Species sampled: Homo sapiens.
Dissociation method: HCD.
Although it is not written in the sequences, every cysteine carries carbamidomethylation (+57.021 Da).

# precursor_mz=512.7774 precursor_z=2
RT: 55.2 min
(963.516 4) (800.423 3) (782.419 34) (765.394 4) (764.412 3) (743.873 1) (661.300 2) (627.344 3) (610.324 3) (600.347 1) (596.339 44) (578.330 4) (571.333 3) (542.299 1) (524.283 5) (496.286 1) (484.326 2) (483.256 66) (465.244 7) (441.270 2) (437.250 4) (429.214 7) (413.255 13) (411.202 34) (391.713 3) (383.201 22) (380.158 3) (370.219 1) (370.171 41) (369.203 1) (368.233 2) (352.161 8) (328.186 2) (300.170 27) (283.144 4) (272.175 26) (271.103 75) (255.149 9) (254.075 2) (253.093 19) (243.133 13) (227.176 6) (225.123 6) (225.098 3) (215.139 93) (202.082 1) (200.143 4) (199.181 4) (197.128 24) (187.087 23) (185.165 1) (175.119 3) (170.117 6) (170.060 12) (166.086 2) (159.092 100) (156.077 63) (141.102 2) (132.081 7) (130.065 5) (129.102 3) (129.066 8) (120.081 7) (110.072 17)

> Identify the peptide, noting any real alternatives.
EIWLLVDH
ID confidence: 99%

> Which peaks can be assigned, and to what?
m/z 110.072: H immonium
m/z 156.077: y1
m/z 159.092: W immonium
m/z 199.181: LL-CO internal
m/z 215.139: a2
m/z 225.123: b2-H2O
m/z 227.176: LL internal
m/z 243.133: b2
m/z 253.093: y2-H2O
m/z 271.103: y2
m/z 272.175: IW-CO internal
m/z 300.170: IW internal
m/z 328.186: LVD internal
m/z 352.161: y3-H2O
m/z 370.171: y3
m/z 391.713: y6++
m/z 411.202: b3-H2O
m/z 413.255: IWL internal
m/z 429.214: b3
m/z 441.270: LLVD internal
m/z 465.244: y4-H2O
m/z 483.256: y4
m/z 524.283: b4-H2O
m/z 542.299: b4
m/z 578.330: y5-H2O
m/z 596.339: y5
m/z 764.412: y6-H2O
m/z 782.419: y6

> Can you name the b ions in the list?
b2, b3 and b4.